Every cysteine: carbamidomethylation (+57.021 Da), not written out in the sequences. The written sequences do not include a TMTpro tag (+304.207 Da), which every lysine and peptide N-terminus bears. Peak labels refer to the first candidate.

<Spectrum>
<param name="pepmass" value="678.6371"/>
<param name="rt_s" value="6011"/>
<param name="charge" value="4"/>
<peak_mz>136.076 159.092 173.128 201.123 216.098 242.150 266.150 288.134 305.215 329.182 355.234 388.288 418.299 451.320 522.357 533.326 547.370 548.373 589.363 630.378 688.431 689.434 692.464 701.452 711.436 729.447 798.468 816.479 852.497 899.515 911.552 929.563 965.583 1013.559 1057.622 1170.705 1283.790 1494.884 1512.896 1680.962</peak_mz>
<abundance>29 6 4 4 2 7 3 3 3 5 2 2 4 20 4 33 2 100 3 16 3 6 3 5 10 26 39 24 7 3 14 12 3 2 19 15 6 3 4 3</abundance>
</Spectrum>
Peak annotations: 451.32 [y1+ +K], 548.37 [y2+ +P], 711.44 [y3+ +Y], 798.47 [y4+ +S], 899.52 [y5+ +T], 1013.56 [y6+ +N], 418.30 [b1+ +L], 533.33 [b2+ +D], 630.38 [b3+ +P], 729.45 [b4+ +V], 816.48 [b5+ +S], 929.56 [b6+ +L], 1057.62 [b7+ +Q], 1170.71 [b8+ +I], 1283.79 [b9+ +L], 1512.90 [b11+ +QT], 911.55 [b6-H2O+], 1494.88 [b11-H2O+], 1680.96 [b12-H2O+], 701.45 [a4+], 173.13 [SL-CO internal], 201.12 [SL internal], 216.10 [NT internal], 242.15 [LQ internal], 288.13 [TW internal], 329.18 [SLQ internal], 355.23 [LQI internal], 136.08 [imm(Y)], 159.09 [imm(W)], 305.22 [whole tag]
Leading candidate: LDPVSLQILQTWNTSYPK 0.99
Chemical formula: C113[13C]14H201N25[15N]4O35 | Theoretical neutral mass: 2710.5191 Da | Explained intensity: 92% | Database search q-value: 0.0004 | Protein: Noelin (Olfm1, Q62609) | Protein positions: 382-399 | Species: Rattus norvegicus | Observed mass: 2710.519 Da

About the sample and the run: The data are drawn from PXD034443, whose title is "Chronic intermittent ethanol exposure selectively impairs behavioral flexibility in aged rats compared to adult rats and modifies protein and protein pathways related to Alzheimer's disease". Sample origin: Rattus norvegicus. The digest was prepared with trypsin. For these measurements the instrument was Q Exactive HF.